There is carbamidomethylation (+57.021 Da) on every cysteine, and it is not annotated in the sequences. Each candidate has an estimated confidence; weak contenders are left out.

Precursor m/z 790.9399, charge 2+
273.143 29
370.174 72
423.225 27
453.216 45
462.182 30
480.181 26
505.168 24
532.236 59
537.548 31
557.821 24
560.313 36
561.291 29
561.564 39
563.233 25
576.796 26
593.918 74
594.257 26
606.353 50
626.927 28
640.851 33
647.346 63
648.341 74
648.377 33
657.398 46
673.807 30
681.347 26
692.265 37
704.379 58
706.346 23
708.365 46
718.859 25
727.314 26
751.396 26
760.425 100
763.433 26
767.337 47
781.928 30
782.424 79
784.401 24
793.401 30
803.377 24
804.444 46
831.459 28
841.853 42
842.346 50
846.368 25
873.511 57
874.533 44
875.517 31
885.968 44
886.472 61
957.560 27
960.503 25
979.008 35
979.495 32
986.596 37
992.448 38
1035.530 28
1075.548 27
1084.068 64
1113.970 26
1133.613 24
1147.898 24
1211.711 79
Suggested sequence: none found
Measured neutral mass: 1579.865 Da

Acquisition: Source species: Homo sapiens. Sample conditions: material: esophagogastric junction tissue. Digestion enzyme: trypsin. The instrument in this experiment was autoflex.